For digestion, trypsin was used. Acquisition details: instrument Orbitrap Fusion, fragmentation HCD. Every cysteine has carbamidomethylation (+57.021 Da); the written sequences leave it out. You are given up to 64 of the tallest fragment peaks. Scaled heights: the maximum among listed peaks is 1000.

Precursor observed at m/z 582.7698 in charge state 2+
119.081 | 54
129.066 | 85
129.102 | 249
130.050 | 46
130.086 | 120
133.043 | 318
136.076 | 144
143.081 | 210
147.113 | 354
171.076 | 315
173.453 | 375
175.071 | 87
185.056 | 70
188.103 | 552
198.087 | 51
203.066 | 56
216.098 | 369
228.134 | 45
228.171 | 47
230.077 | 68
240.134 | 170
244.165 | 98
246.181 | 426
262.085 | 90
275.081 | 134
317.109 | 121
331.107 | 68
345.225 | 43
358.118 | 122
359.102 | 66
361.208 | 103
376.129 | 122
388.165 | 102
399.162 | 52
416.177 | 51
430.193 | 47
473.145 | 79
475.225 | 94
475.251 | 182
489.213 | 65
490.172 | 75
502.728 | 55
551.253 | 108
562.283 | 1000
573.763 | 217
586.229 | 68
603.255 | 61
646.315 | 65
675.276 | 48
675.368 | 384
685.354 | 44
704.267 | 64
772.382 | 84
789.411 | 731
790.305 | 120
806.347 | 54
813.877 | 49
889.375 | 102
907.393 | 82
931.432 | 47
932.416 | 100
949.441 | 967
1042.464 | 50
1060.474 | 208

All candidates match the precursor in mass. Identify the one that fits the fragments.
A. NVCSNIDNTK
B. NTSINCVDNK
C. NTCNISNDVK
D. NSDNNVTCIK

Final answer: C, NTCNISNDVK. Number of matched b and y ions: 1 for A, 5 for B, 13 for C and 2 for D.

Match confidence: 0.99
Explained peaks:
| m/z | ion |
|---|---|
| 147.113 | y1 |
| 246.181 | y2 |
| 361.208 | y3 |
| 475.251 | y4 |
| 562.283 | y5 |
| 675.368 | y6 |
| 789.411 | y7 |
| 949.441 | y8 |
| 475.225 | y8(2+) |
| 216.098 | b2 |
| 376.129 | b3 |
| 490.172 | b4 |
| 603.255 | b5 |
| 129.102 | y1-H2O |
| 130.086 | y1-NH3 |
| 228.171 | y2-H2O |
| 772.382 | y7-NH3 |
| 931.432 | y8-H2O |
| 932.416 | y8-NH3 |
| 198.087 | b2-H2O |
| 358.118 | b3-H2O |
| 359.102 | b3-NH3 |
| 473.145 | b4-NH3 |
| 586.229 | b5-NH3 |
| 188.103 | a2 |
| 573.763 | p-H2O(2+) |
| 228.134 | NI internal |
| 230.077 | ND internal |
| 262.085 | TC internal |
| 275.081 | CN internal |
| 317.109 | SND internal |
| 388.165 | CNI internal |
| 416.177 | SNDV internal |
| 430.193 | ISND internal |
| 489.213 | TCNI internal |
| 133.043 | immonium C(cam) |